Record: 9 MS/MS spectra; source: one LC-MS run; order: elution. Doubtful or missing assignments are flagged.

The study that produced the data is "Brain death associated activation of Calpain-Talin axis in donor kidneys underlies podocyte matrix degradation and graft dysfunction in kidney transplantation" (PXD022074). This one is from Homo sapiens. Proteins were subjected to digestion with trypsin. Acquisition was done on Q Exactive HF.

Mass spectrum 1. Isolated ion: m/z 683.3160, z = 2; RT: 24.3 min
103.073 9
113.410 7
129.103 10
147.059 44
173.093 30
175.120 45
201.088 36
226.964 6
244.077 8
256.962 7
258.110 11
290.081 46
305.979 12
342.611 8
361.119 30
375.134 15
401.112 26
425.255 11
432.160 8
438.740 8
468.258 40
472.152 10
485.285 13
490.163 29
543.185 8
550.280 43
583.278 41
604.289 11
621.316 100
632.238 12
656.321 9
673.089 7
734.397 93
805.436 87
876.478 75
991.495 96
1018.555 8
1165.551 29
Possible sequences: not identified

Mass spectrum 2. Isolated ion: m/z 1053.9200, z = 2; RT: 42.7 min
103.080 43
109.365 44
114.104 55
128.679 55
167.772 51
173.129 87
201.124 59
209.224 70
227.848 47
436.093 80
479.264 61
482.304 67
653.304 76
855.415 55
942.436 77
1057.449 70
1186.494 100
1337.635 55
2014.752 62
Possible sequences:
  SLGEC(+57.02)C(+57.02)DVEDSTTC(+71.04)FNAK	40%
Matched peaks:
103.080 43 ?
109.365 44 ?
114.104 55 ?
128.679 55 ?
167.772 51 ?
173.129 87 a2
201.124 59 b2
209.224 70 ?
227.848 47 ?
436.093 80 internal C(+57.02)C(+57.02)D
479.264 61 y4
482.304 67 ?
653.304 76 y5
855.415 55 y7
942.436 77 y8
1057.449 70 y9
1186.494 100 y10
1337.635 55 ?
2014.752 62 ?

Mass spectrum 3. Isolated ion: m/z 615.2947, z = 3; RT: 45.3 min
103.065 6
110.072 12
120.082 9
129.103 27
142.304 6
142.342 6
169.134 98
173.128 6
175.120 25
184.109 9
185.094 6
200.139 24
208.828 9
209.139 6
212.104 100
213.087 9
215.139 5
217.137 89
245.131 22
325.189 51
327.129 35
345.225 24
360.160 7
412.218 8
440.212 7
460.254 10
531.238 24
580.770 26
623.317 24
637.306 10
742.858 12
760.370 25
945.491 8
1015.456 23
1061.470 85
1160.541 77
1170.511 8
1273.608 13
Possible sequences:
  IMDPNIVGS(+27.99)EHYDVAR	85%
Mods: formylation on S9 | Organism: Homo sapiens
Matched peaks:
103.065 6 ?
110.072 12 imm(H)
120.082 9 ?
129.103 27 ?
142.304 6 ?
142.342 6 ?
169.134 98 ?
173.128 6 ?
175.120 25 y1
184.109 9 internal PN-28
185.094 6 internal DP-28
200.139 24 ?
208.828 9 ?
209.139 6 ?
212.104 100 internal PN
213.087 9 internal DP
215.139 5 ?
217.137 89 a2
245.131 22 b2
325.189 51 internal PNI
327.129 35 internal DPN
345.225 24 y3
360.160 7 b3
412.218 8 ?
440.212 7 internal DPNI
460.254 10 y4
531.238 24 y9^2
580.770 26 y10^2
623.317 24 y5
637.306 10 y11^2
742.858 12 y13^2
760.370 25 y6
945.491 8 ?
1015.456 23 ?
1061.470 85 y9
1160.541 77 y10
1170.511 8 ?
1273.608 13 y11

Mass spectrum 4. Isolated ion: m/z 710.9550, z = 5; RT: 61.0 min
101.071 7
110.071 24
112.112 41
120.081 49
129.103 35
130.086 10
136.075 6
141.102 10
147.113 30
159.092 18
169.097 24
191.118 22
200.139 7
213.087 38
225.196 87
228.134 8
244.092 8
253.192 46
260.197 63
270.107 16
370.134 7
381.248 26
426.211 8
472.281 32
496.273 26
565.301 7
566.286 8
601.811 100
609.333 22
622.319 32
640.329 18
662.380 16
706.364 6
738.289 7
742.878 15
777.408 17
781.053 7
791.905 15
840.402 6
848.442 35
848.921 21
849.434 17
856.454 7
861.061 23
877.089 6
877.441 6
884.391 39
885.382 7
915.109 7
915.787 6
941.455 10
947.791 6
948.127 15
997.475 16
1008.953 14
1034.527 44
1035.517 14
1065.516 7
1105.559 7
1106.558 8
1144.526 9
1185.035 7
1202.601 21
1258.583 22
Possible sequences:
  (+26.02)-LLQDSGAPDGTLNIIHGQHEAVNFIC(+57.02)DHPDIK	40%
Matched peaks:
101.071 7 imm(Q)
110.071 24 imm(H)
112.112 41 a1
120.081 49 imm(F)
129.103 35 y1-18
130.086 10 y1-17
136.075 6 ?
141.102 10 internal AP-28
147.113 30 y1
159.092 18 ?
169.097 24 internal AP
191.118 22 ?
200.139 7 internal LN-28
213.087 38 internal PD
225.196 87 a2
228.134 8 internal LN
244.092 8 internal QD
253.192 46 b2
260.197 63 y2
270.107 16 internal PDG
370.134 7 ?
381.248 26 b3
426.211 8 ?
472.281 32 y4
496.273 26 b4
565.301 7 b5-18
566.286 8 b5-17
601.811 100 ?
609.333 22 y5
622.319 32 b6-18
640.329 18 b6
662.380 16 ?
706.364 6 ?
738.289 7 ?
742.878 15 ?
777.408 17 ?
781.053 7 ?
791.905 15 ?
840.402 6 ?
848.442 35 ?
848.921 21 ?
849.434 17 ?
856.454 7 ?
861.061 23 ?
877.089 6 ?
877.441 6 ?
884.391 39 y7
885.382 7 ?
915.109 7 y24^3
915.787 6 ?
941.455 10 ?
947.791 6 ?
948.127 15 ?
997.475 16 y8
1008.953 14 y17^2
1034.527 44 ?
1035.517 14 ?
1065.516 7 y18^2
1105.559 7 ?
1106.558 8 ?
1144.526 9 y9
1185.035 7 ?
1202.601 21 ?
1258.583 22 y10

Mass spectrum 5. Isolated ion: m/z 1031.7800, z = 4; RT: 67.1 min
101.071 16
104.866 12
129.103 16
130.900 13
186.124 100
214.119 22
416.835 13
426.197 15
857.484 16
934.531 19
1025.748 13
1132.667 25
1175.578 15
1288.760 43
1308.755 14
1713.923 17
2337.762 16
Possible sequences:
  NVQAEEM(+15.99)VEFSSGLKGMSLNLEPDNVGVVVFGNDKLIK selected as M+1	30%
  NVQAEEMVEFSSGLKGM(+15.99)SLNLEPDNVGVVVFGNDKLIK selected as M+1	25%
Matched peaks under the best match:
101.071 16 imm(Q)
104.866 12 ?
129.103 16 y1-18
130.900 13 ?
186.124 100 a2
214.119 22 b2
416.835 13 ?
426.197 15 internal PDNV
857.484 16 y16^2
934.531 19 y8
1025.748 13 ?
1132.667 25 y10
1175.578 15 ?
1288.760 43 y12
1308.755 14 ?
1713.923 17 y16
2337.762 16 ?

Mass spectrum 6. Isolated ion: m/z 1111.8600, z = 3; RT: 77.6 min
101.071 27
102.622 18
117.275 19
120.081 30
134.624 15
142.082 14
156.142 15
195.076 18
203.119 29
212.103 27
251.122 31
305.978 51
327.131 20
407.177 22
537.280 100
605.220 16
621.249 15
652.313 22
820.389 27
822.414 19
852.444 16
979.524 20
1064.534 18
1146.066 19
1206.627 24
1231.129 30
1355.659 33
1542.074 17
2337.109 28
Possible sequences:
  FMQTDPNWANFLYDASSHQVTLLDFGASR selected as M+2	20%
  FMQTDPN(+0.98)WANFLYDASSHQVTLLDFGASR selected as M+1	15%
  FMQTDPNWAN(+0.98)FLYDASSHQVTLLDFGASR selected as M+1	15%
  FMQTDPNWANFLYDASSHQ(+0.98)VTLLDFGASR selected as M+1	10%
Matched peaks under the best match:
101.071 27 imm(Q)
102.622 18 ?
117.275 19 ?
120.081 30 imm(F)
134.624 15 ?
142.082 14 ?
156.142 15 ?
195.076 18 ?
203.119 29 ?
212.103 27 ?
251.122 31 a2
305.978 51 ?
327.131 20 internal DPN
407.177 22 b3
537.280 100 y5
605.220 16 ?
621.249 15 ?
652.313 22 y6
820.389 27 ?
822.414 19 ?
852.444 16 ?
979.524 20 y9
1064.534 18 ?
1146.066 19 ?
1206.627 24 ?
1231.129 30 ?
1355.659 33 ?
1542.074 17 ?
2337.109 28 ?

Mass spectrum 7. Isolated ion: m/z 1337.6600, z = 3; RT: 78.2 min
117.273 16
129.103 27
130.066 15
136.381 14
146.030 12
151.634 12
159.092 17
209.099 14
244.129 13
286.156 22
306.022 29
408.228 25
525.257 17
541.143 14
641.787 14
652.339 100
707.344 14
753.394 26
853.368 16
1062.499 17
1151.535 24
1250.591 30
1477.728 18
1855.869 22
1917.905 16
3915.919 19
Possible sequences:
  DLDKAM(+15.99)YFTQALQAGTVWVNTYNIVTC(+57.02)HTPFGGFK selected as M+1	80%
Matched peaks:
117.273 16 ?
129.103 27 y1-18
130.066 15 ?
136.381 14 ?
146.030 12 ?
151.634 12 ?
159.092 17 imm(W)
209.099 14 ?
244.129 13 internal DK
286.156 22 internal VW
306.022 29 ?
408.228 25 y4
525.257 17 b5-18
541.143 14 ?
641.787 14 b11-18^2
652.339 100 y6
707.344 14 b12^2
753.394 26 y7
853.368 16 b7
1062.499 17 y18-17^2
1151.535 24 y10
1250.591 30 y11
1477.728 18 y13
1855.869 22 y16
1917.905 16 ?
3915.919 19 ?

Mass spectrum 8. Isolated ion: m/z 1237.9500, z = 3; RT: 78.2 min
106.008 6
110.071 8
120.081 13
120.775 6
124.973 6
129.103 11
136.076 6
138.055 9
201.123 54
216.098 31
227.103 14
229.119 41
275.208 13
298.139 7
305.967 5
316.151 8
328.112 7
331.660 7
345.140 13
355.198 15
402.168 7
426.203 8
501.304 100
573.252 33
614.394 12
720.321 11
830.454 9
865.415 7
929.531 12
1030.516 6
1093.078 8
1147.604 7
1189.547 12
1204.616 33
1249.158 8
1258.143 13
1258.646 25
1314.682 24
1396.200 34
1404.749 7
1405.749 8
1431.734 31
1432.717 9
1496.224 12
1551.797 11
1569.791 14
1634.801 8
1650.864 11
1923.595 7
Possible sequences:
  DLSQEFEAYINASGEHGIVVFSLGSMVSEIPEKK selected as M+1	99%
Mods: none | Organism: Homo sapiens
Matched peaks:
106.008 6 ?
110.071 8 imm(H)
120.081 13 imm(F)
120.775 6 ?
124.973 6 ?
129.103 11 y1-18
136.076 6 imm(Y)
138.055 9 ?
201.123 54 a2
216.098 31 internal SQ
227.103 14 internal PE
229.119 41 b2
275.208 13 y2
298.139 7 b3-18
305.967 5 ?
316.151 8 b3
328.112 7 ?
331.660 7 ?
345.140 13 internal SQE
355.198 15 internal PEK
402.168 7 ?
426.203 8 b4-18
501.304 100 y4
573.252 33 b5
614.394 12 y5
720.321 11 b6
830.454 9 y7
865.415 7 ?
929.531 12 y8
1030.516 6 ?
1093.078 8 ?
1147.604 7 y10
1189.547 12 ?
1204.616 33 y11
1249.158 8 y24-18^2
1258.143 13 y24^2
1258.646 25 y24^2 13C
1314.682 24 y25^2
1396.200 34 y26^2
1404.749 7 y13
1405.749 8 y13 13C
1431.734 31 y27^2
1432.717 9 ?
1496.224 12 ?
1551.797 11 y14
1569.791 14 y29^2
1634.801 8 ?
1650.864 11 y15
1923.595 7 ?

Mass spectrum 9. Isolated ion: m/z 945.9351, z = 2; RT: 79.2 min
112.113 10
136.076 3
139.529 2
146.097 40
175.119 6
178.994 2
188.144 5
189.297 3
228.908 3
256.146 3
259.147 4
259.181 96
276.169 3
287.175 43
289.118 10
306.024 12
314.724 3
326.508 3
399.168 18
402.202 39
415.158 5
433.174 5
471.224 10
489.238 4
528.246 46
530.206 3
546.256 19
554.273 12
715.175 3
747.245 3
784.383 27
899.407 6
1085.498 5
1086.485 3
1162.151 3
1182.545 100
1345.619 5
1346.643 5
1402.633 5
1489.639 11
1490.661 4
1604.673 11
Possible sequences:
  (+26.02)-IFDSGYPWDMVFMTR	90%
Mods: an acetaldehyde adduct on the N-terminus | Organism: Homo sapiens
Matched peaks:
112.113 10 a1
136.076 3 imm(Y)
139.529 2 ?
146.097 40 ?
175.119 6 y1
178.994 2 ?
188.144 5 ?
189.297 3 ?
228.908 3 ?
256.146 3 ?
259.147 4 ?
259.181 96 a2
276.169 3 y2
287.175 43 b2
289.118 10 ?
306.024 12 ?
314.724 3 ?
326.508 3 ?
399.168 18 internal PWD
402.202 39 b3
415.158 5 ?
433.174 5 ?
471.224 10 b4-18
489.238 4 b4
528.246 46 b5-18
530.206 3 internal PWDM
546.256 19 b5
554.273 12 y4
715.175 3 ?
747.245 3 ?
784.383 27 y6
899.407 6 y7
1085.498 5 y8
1086.485 3 ?
1162.151 3 ?
1182.545 100 y9
1345.619 5 y10
1346.643 5 ?
1402.633 5 y11
1489.639 11 y12
1490.661 4 ?
1604.673 11 y13